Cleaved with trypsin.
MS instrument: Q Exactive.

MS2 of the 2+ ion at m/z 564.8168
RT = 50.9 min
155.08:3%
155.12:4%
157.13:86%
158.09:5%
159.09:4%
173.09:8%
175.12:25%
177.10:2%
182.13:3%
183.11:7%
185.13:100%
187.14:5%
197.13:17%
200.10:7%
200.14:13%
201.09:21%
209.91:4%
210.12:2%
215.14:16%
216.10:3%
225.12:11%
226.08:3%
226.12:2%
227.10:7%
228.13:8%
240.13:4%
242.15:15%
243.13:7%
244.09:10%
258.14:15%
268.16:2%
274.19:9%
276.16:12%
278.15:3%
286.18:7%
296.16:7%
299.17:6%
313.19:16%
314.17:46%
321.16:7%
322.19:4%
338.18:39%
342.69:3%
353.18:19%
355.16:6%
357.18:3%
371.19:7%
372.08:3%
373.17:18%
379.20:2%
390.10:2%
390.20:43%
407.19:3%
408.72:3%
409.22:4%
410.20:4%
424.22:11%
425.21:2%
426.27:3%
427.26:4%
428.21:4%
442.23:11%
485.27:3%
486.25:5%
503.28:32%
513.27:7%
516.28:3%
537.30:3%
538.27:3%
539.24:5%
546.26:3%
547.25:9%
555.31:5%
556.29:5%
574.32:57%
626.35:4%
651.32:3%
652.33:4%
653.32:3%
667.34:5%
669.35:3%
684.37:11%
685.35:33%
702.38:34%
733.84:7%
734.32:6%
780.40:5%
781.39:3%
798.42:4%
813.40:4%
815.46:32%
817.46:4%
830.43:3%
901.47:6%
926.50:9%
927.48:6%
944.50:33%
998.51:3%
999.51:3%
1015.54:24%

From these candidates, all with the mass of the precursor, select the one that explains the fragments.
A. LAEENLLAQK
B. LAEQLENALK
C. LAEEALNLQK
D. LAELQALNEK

The answer is D, LAELQALNEK.

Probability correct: 99%
Annotated peaks: a2 = 157.13, internal AE-CO = 173.09, b2 = 185.13, internal QA = 200.10, internal LN-CO = 200.14, internal AE = 201.09, internal EL-CO = 215.14, internal NE-CO = 216.10, internal EL-H2O = 225.12, internal NE-H2O = 226.08, internal LN = 228.13, internal LQ = 242.15, internal EL = 243.13, internal NE = 244.09, y2-H2O = 258.14, y2 = 276.16, a3 = 286.18, b3-H2O = 296.16, internal ALN = 299.17, internal LQA = 313.19, b3 = 314.17, y6-H2O 2+ = 342.69, internal ELQ-H2O = 353.18, internal LNE = 357.18, internal ELQ = 371.19, y3-NH3 = 373.17, y3 = 390.20, internal LQAL = 426.27, b4 = 427.26, internal ALNE = 428.21, internal AELQ = 442.23, y4-H2O = 485.27, y4-NH3 = 486.25, y4 = 503.28, b5-H2O = 537.30, b5 = 555.31, y5 = 574.32, b6 = 626.35, y6-H2O = 684.37, y6-NH3 = 685.35, y6 = 702.38, y7 = 815.46, y8-H2O = 926.50, y8-NH3 = 927.48, y8 = 944.50, y9-NH3 = 998.51, y9-NH3 M+1 = 999.51, y9 = 1015.54